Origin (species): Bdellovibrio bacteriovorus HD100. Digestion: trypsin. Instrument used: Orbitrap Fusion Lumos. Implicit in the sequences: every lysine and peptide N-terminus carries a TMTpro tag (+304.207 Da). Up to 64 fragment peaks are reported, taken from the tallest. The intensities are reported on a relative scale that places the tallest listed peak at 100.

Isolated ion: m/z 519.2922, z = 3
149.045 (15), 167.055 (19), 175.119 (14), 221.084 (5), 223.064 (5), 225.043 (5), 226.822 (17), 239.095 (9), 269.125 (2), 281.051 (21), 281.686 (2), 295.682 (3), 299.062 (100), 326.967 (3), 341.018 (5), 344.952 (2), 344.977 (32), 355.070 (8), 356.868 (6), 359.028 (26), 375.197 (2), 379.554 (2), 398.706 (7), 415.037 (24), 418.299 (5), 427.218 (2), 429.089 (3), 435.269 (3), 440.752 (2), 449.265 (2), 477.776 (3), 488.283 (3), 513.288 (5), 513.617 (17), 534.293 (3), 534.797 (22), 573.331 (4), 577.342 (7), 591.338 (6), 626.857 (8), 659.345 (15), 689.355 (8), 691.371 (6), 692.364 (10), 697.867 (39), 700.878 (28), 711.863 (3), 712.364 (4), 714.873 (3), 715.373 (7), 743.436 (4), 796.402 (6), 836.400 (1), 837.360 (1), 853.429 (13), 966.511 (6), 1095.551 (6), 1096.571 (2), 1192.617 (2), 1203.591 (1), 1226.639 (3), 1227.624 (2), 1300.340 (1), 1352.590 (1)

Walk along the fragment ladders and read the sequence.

The precursor has m/z 519.2922 and charge 3+, which gives a neutral mass of 1554.855 Da.

y series | from C-terminus | start H2O + H+ (19.018):
y1 175.119: +156.101 = R
y3 375.197: +200.078 = maybe A + E, or C + P; order not shown
y4 488.283: +113.086 = L/I
y6 659.345: +171.062 = maybe G + N; order not shown
y7 796.402: +137.057 = H
y8 853.429: +57.027 = G
y9 966.511: +113.082 = L/I
y10 1095.551: +129.040 = E
Intact peptide (MH+) less the final y ion: 460.31 = R with the terminal +304.21

Putting the steps together: RELGH{171.062}L{200.078}R. This is not a full sequence. L = Leu or Ile.

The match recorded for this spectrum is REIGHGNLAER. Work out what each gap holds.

Gap 171.062 -> GN (171.064)
Gap 200.078 -> AE (200.080)
Peptide mass: 1554.855 Da (calculated).

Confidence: high, 99%
Annotated peaks: 534.797: b7++; 513.617: p-NH3+++; 659.345: y6; 175.119: y1; 853.429: y8; 626.857: b9++; 398.706: y7++; 691.371: b10++; 591.338: b8++; 1095.551: y10; 966.511: y9; 796.402: y7; 513.288: p-H2O+++; 743.436: b4-NH3; 573.331: b2-NH3; 295.682: b2++; 488.283: y4; 477.776: b6++; 375.197: y3; 427.218: y8++; 440.752: b5-NH3++; 449.265: b5++; 836.400: y8-NH3